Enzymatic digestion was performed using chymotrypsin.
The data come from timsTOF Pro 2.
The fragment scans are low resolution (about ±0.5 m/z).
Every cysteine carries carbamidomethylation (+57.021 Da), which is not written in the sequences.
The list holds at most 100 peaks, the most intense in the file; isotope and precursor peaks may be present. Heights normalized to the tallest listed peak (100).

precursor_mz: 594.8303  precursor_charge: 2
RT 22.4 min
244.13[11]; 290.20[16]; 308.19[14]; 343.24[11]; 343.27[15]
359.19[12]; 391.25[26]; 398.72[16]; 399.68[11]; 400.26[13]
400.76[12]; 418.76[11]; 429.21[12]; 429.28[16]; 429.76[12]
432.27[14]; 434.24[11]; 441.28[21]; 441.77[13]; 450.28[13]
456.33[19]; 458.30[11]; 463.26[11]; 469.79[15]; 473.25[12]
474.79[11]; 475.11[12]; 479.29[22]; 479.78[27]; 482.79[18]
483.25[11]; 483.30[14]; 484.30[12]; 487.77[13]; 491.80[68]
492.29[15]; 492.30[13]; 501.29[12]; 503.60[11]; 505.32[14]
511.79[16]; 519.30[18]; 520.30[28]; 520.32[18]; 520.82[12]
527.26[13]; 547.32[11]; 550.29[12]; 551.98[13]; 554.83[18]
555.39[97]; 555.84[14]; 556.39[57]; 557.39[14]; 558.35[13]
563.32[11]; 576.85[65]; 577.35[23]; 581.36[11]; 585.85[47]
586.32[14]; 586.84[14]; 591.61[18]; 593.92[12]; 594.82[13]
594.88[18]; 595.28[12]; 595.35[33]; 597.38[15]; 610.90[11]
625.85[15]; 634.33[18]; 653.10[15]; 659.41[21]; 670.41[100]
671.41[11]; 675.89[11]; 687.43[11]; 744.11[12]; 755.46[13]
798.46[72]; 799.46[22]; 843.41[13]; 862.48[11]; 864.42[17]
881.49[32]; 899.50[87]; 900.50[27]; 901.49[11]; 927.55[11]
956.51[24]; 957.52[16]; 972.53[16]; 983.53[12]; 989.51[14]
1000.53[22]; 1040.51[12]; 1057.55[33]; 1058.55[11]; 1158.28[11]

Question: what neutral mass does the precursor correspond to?
The m/z less the proton mass (1.00728), all multiplied by 2, is 1187.646 Da.

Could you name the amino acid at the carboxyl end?
That is leucine or isoleucine (L/I).

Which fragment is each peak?
- 290.20: y3
- 391.25: y4
- 519.30: y5
- 634.33: y6
- 244.13: b2
- 343.27: b3
- 456.33: b4
- 555.39: b5
- 670.41: b6
- 798.46: b7
- 899.50: b8
- 1000.53: b9
- 1057.55: b10
- 927.55: y9-H2O
- 881.49: b8-H2O
- 983.53: b9-NH3
- 1040.51: b10-NH3
- 585.85: precursor-H2O^2
- 671.41: b6 M+1
- 799.46: b7 M+1
- 900.50: b8 M+1
- 1058.55: b10 M+1

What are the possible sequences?
SRVLVDQTTGL, probability 99%

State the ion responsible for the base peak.
At m/z 670.41: b6, corresponding to the first 6 residues (SRVLVD), charge 1+.

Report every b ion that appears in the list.
b2, b3, b4, b5, b6, b7, b8, b9 and b10.

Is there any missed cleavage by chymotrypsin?
It contains 1, located after L4.